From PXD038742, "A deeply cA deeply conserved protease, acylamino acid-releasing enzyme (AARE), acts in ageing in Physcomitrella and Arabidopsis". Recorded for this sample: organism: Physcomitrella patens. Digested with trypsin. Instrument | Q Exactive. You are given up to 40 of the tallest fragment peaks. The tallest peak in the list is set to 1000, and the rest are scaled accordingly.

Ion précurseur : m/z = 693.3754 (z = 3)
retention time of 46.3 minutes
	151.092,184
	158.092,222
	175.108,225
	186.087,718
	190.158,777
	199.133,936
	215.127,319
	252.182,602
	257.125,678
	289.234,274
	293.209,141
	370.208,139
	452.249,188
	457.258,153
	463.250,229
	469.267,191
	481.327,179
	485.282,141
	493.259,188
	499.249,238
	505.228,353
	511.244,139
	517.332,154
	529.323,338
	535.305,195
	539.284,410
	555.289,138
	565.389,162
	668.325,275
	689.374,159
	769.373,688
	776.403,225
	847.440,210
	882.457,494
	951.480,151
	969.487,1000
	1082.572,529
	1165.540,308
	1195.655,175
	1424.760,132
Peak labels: [(158.092, "a(2)"), (186.087, "b(2)"), (257.125, "b(3)"), (370.208, "b(4)"), (452.249, "y(4)"), (539.284, "y(5)"), (555.289, "b(7)"), (668.325, "y(6)"), (769.373, "y(7)"), (882.457, "y(8)"), (951.480, "y(9)-H2O"), (969.487, "y(9)"), (1082.572, "y(10)"), (1195.655, "y(11)"), (1424.760, "y(14)")]
Peptide: NAAIGGAVTGAILSLTESGFTK [high]
Modifications: none | Precursor error: -0.6 ppm | Explained intensity: 46% | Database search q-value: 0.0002